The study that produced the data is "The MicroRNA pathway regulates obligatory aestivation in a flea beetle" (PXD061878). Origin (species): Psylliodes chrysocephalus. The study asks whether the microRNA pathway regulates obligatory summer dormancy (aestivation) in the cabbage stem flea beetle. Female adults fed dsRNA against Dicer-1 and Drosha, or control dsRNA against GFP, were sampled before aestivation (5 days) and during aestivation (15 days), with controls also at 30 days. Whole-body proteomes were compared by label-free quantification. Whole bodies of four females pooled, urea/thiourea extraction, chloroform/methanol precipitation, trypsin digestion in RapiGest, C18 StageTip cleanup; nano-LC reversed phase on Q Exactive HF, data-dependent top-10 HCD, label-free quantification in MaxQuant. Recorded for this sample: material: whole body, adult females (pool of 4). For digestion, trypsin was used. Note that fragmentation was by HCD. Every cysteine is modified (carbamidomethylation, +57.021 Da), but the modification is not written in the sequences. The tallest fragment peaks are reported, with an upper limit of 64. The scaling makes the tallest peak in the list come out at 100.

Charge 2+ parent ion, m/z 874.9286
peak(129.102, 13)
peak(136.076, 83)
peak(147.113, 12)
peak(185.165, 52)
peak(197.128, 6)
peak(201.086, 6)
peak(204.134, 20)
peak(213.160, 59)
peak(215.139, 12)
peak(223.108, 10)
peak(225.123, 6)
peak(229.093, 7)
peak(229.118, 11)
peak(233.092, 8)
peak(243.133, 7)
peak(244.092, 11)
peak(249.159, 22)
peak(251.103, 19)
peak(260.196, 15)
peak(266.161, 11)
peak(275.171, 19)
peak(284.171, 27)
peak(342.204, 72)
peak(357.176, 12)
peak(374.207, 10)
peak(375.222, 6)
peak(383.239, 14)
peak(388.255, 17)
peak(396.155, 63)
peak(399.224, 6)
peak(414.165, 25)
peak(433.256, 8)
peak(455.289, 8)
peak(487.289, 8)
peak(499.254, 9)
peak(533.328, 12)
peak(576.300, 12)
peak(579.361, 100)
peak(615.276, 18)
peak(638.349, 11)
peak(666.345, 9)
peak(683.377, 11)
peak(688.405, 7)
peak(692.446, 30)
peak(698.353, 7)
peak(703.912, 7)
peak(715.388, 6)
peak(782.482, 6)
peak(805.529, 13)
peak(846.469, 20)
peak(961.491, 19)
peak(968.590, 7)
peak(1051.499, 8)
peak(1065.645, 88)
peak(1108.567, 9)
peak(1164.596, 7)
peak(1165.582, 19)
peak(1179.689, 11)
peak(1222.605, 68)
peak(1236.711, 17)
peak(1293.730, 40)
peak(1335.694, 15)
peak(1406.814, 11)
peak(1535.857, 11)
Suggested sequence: YSYIGGFDGTSNVLAGK, near certain
Explained intensity: 34%; Cleavages seen: 12 of 16; Measured neutral mass: 1747.843 Da; Order not fixed by the main ion series: Y1-S2, G9-T10, S11-V13
Peak assignments: y1 +K = 147.113 | y2 +G = 204.134 | y3 +A = 275.171 | y4 +L = 388.255 | y7 +SNV = 688.405 | y9 +GT = 846.469 | y10 +D = 961.491 | y11 +F = 1108.567 | y12 +G = 1165.582 | y13 +G = 1222.605 | y14 +I = 1335.694 | b2 +YS = 251.103 | b3 +Y = 414.165 | y1-H2O = 129.102 | b2-H2O = 233.092 | b3-H2O = 396.155 | a2 = 223.108 | Imm-Y = 136.076